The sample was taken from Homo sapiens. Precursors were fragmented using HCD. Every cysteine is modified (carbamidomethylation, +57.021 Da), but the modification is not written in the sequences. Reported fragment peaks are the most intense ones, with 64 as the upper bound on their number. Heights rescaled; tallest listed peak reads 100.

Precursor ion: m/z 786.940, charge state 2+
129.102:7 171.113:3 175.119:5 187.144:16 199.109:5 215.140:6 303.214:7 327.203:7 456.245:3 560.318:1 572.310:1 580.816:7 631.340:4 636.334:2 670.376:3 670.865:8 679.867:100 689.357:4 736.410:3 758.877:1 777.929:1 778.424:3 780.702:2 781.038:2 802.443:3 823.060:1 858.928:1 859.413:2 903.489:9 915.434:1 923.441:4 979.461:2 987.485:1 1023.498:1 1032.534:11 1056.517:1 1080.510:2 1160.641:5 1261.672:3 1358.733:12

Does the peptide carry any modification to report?
Modifications to report: none.

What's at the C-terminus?
Arginine, i.e. R.

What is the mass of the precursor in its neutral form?
Applying (m/z − 1.00728) × 2 yields 1571.865 Da.

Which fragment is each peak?
175.119 -> y1; 303.214 -> y2; 560.318 -> y4; 689.357 -> y5; 802.443 -> y6; 903.489 -> y7; 1032.534 -> y8; 580.816 -> y9^2; 1261.672 -> y10; 631.340 -> y10^2; 1358.733 -> y11; 679.867 -> y11^2; 736.410 -> y12^2; 215.140 -> b2; 670.376 -> b6; 572.310 -> y9-NH3^2; 670.865 -> y11-H2O^2; 187.144 -> a2; 777.929 -> parent-H2O^2; 778.424 -> parent-NH3^2; 171.113 -> internal PT-CO; 199.109 -> internal PT; 327.203 -> internal PTK; 456.245 -> internal PTKE

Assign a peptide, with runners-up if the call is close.
TLPTKETIEQEKR
Match probability: 0.90

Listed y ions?
y1, y2, y4, y5, y6, y7, y8, y9, y10, y11 and y12.